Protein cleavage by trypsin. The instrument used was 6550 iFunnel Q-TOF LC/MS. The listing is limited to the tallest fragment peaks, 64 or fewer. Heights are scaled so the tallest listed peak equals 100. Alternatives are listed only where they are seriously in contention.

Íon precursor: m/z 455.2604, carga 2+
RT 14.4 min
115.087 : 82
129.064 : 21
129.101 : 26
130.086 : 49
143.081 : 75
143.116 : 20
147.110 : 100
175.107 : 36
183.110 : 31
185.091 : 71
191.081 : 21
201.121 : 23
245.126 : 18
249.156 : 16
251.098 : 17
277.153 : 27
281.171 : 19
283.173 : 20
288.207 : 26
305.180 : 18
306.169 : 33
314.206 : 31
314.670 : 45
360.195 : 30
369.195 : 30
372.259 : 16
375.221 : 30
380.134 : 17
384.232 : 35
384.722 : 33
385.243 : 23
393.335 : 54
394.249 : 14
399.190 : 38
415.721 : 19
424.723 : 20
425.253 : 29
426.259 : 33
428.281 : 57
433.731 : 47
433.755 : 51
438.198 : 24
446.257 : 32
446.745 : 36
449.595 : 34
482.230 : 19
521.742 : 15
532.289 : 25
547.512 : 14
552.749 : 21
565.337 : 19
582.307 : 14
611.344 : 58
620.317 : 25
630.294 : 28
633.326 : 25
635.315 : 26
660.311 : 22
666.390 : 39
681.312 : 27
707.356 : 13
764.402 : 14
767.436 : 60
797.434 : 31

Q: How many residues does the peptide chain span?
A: 8 residues in total.

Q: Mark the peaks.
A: 147.110 is y1, 428.281 is y4, 565.337 is y5, 283.173 is y5++, 666.390 is y6, 767.436 is y7, 143.081 is b1, 482.230 is b4, 129.101 is y1-H2O, 130.086 is y1-NH3, 201.121 is y2-NH3, 314.206 is y3-NH3, 375.221 is y7-H2O++, 115.087 is a1, 446.257 is prec-H2O++, 446.745 is prec-NH3++

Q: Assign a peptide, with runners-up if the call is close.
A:
1. (carb)-VTTHPLAK (fairly high, 90%)